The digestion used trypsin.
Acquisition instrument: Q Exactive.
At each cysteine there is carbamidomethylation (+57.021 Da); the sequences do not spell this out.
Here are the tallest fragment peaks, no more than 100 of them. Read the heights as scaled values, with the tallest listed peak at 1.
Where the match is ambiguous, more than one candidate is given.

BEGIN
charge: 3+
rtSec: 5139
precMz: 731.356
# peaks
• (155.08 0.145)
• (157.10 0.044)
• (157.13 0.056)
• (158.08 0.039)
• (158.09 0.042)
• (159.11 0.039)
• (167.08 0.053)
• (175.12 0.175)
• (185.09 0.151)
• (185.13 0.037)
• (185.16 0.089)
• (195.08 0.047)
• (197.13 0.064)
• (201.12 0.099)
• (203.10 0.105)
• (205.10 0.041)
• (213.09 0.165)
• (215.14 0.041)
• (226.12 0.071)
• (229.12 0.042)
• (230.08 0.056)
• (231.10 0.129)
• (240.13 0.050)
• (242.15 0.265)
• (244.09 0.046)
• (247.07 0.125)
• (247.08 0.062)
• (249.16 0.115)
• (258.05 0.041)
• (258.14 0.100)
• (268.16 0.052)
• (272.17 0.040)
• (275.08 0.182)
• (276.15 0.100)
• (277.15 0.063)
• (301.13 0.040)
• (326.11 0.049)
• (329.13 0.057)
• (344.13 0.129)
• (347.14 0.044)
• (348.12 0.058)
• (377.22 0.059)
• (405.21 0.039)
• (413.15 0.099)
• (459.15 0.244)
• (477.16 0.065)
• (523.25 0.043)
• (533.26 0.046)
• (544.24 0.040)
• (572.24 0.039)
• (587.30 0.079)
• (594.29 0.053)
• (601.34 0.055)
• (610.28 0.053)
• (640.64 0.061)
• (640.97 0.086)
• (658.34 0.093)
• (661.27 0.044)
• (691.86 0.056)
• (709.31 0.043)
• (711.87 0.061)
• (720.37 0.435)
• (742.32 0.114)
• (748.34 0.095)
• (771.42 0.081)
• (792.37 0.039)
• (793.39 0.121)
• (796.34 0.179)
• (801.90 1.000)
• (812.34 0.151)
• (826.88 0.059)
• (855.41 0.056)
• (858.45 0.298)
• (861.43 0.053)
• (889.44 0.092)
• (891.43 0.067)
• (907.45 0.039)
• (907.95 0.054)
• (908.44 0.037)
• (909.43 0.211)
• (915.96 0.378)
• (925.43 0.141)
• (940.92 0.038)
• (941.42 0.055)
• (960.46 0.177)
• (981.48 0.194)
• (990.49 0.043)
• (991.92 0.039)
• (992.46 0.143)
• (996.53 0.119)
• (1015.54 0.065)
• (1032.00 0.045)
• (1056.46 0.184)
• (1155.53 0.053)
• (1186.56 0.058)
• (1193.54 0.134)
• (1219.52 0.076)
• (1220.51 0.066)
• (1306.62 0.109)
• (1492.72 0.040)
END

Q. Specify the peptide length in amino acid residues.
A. The peptide is 18 residues long.

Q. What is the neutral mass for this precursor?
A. Computed: 2191.046 Da. Method: (m/z − 1.00728) × 3.

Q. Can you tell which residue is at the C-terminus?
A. Arginine (R).

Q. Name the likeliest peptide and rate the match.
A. ETMDIYGTREPQLAFHQR 0.99

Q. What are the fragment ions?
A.
y13++	801.90
y12++	720.37
y15++	915.96
y14++	858.45
int(QL)	242.15
b4-H2O	459.15
y16++	981.48
y1	175.12
b2-H2O	213.09
b3-H2O	344.13
b2	231.10
int(MD)	247.07
y13-NH3++	793.39
y8	996.53
int(IY-CO)	249.16
a2	203.10
int(DI-CO)	201.12
y5	658.34
y6	771.42
y4	587.30
int(PQ)	226.12
b4	477.16
int(IY)	277.15
y12-NH3++	711.87
int(TMD)	348.12
int(LA-CO)	157.13
y11++	691.86
y15-NH3++ isotope	907.95
y17++	1032.00
y1-NH3	158.09
int(DI)	229.12
y15-NH3++	907.45
b5-H2O	572.24
int(LA)	185.13
Another precursor seems to contribute: NCPGICSVLGGSHISTYDEK/3 at m/z 732.00, with b2 275.08, y2 276.15, y6 742.32, y7 855.41, y8 992.46, y11 1193.54, y12 1306.62, y14 1492.72